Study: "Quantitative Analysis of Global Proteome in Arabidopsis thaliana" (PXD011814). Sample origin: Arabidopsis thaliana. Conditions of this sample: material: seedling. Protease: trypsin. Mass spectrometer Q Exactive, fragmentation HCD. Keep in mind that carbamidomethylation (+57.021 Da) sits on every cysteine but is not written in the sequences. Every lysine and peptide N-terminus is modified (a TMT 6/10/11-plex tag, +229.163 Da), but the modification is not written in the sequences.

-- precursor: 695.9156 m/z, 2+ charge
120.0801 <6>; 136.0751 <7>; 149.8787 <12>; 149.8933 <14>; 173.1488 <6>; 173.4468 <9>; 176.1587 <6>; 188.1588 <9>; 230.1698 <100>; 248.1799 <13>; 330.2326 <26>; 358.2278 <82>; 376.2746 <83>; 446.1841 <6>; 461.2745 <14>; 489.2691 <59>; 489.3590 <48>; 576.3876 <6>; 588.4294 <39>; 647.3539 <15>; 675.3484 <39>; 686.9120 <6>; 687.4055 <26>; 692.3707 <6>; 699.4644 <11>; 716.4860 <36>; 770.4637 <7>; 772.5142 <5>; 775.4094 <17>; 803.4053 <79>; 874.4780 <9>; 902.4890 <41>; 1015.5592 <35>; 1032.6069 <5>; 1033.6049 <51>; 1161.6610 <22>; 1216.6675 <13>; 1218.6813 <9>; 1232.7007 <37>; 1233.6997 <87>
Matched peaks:
376.27: y1 +K
489.36: y2 +I
588.43: y3 +V
716.49: y4 +Q
1033.60: y6 +MW
358.23: b1 +Q
489.27: b2 +M
675.35: b3 +W
803.41: b4 +Q
1015.56: b6 +VI
699.46: y4-NH3
330.23: a1
461.27: a2
647.35: a3
775.41: a4
686.91: p-H2O^2+
687.41: p-NH3^2+
446.18: int. MWQ
230.17: intact tag
Rank 1: QMWQVIK
Chance of being right: 0.99
Molecular formula: C59[13C]8H109N13[15N]2O14S
Precursor error: -3.0 ppm
Precursor neutral mass: 1389.817 Da
Residues whose order the peaks leave open: none